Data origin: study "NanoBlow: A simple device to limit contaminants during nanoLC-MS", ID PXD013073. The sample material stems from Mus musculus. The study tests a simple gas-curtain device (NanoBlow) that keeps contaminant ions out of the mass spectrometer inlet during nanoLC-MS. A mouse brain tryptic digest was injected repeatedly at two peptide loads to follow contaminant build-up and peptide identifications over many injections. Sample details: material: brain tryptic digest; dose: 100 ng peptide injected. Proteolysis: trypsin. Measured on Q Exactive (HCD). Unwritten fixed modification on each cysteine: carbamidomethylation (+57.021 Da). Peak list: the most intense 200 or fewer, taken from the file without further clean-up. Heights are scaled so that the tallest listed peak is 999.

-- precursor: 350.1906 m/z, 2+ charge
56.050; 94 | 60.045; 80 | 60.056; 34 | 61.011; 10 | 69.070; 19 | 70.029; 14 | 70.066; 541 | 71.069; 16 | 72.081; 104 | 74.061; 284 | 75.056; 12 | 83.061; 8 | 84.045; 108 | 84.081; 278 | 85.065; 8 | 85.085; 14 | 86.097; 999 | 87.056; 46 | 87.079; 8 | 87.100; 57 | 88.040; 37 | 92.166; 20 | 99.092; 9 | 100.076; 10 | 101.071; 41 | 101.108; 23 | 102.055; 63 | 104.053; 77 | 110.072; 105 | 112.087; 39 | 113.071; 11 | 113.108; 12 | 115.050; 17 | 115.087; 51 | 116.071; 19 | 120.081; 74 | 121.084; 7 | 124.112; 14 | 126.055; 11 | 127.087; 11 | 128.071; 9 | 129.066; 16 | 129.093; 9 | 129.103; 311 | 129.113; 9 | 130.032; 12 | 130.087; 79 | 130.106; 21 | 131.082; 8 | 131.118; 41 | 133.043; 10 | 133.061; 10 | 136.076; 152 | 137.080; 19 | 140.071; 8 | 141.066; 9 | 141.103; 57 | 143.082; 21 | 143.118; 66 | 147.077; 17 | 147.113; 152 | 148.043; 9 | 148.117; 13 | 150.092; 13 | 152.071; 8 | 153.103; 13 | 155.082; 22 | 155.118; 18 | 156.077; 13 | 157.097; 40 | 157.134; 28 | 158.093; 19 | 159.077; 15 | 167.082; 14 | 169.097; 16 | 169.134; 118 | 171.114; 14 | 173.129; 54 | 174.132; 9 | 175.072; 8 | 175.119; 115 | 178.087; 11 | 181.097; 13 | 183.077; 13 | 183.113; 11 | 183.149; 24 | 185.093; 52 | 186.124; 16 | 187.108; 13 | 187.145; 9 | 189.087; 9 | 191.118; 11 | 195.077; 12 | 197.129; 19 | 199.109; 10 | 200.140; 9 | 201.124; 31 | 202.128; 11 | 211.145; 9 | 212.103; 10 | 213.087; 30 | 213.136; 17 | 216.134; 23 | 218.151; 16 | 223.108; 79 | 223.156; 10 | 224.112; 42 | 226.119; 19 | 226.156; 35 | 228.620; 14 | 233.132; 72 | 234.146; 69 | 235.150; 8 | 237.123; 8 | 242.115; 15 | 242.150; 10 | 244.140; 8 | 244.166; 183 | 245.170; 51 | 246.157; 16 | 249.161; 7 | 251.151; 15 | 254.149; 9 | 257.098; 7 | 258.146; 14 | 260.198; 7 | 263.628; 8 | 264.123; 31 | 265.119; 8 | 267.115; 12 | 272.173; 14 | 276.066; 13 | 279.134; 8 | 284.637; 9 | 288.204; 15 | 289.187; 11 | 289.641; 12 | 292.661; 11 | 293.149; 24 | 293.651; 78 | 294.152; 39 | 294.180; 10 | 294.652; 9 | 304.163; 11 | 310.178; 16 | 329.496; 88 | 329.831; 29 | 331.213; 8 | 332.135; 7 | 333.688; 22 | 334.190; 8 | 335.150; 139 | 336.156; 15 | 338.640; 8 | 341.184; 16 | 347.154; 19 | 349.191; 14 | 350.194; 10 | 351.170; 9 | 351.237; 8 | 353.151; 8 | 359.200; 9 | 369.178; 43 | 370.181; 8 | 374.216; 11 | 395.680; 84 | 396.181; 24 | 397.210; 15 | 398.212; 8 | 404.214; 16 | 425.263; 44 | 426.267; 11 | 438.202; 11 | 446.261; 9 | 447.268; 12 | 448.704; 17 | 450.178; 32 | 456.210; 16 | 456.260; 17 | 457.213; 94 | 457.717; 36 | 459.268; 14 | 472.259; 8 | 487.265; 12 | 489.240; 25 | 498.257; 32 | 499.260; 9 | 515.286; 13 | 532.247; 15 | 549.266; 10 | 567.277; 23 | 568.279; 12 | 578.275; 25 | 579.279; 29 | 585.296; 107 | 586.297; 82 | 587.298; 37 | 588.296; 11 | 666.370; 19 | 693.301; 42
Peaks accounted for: 70.066 imm P, 129.103 y1-H2O, 84.081 imm K-NH3, 244.166 y2, 147.113 y1, 72.081 imm V, 60.045 a1, 130.087 y1-NH3, 185.093 b2, 245.170 y2 iso1, 369.178 int(PGVD), 157.097 a2, 88.040 imm D, 226.156 y2-H2O, 498.257 y5-NH3, 101.108 imm K, 456.210 b5, 341.184 b4, 71.069 imm P iso1, 242.115 b3, 167.082 b2-H2O, 258.146 y5^2, 85.085 imm K-NH3 iso1, 148.117 y1 iso1, 515.286 y5, 438.202 b5-H2O, 254.149 int(PGV), 499.260 y5-NH3 iso1, 370.181 int(PGVD) iso1
Possible peptides:
- SPGVDPK: fairly confident
Modifications: none
Share of listed intensity explained: 28%
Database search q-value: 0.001
Source protein: Protein piccolo (Pclo, Q9QYX7)
Protein's organism: Mus musculus
Residues the ladder does not order: S1-P2